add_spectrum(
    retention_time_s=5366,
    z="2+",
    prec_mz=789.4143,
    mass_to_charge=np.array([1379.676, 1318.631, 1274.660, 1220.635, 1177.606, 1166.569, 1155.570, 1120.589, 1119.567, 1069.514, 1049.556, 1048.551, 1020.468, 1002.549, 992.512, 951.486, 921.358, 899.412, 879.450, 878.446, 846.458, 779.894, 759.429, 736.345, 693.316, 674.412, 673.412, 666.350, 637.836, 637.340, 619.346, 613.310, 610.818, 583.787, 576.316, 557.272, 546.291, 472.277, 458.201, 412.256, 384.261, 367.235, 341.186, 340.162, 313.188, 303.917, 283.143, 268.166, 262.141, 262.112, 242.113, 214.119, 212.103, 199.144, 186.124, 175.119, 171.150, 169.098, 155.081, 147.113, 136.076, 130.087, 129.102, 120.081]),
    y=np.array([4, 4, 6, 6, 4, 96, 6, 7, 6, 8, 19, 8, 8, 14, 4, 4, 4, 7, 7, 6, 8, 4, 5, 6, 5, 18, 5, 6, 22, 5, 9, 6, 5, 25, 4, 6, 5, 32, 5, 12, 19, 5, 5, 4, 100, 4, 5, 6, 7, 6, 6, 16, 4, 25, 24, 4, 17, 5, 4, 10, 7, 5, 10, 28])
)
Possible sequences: {"VVNVPGLYC[+57.0215]SGWVK": "99%"}
PTMs: carbamidomethylation on C9
Chemical formula: C73H112N18O19S
Precursor error: +4.3 ppm
Explained intensity: 55%
Protein match: NADPH:adrenodoxin oxidoreductase, mitochondrial (Fdxr, Q61578)
Protein positions: 390-403
Neutral mass: 1576.814 Da
Residues the ladder does not order: G6-L7, S10-V13
Peak labels:
- y1-H2O, 129.102
- y1-NH3, 130.087
- Imm-Y, 136.076
- y1, 147.113
- PG internal, 155.081
- a2, 171.150
- VN-CO internal, 186.124
- b2, 199.144
- VN internal, 214.119
- PGL internal, 268.166
- b3, 313.188
- VPGL internal, 367.235
- a4, 384.261
- b4, 412.256
- y5, 576.316
- y10²⁺, 583.787
- y6, 736.345
- y7, 899.412
- y9, 1069.514
- y10, 1166.569
- y12, 1379.676
Likely interfering peptide: STGGPGAGLC[+57.0215]VFPLDK [z=2] - y2 262.141, y4 472.277, y5 619.346, y7 878.446, y9 1048.551

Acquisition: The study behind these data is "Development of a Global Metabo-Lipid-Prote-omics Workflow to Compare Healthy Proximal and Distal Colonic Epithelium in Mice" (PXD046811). This sample is of Mus musculus origin. Experimental condition: genotype: wild type; health: healthy. Cleavage enzyme: trypsin. Measured on Q Exactive HF-X (HCD).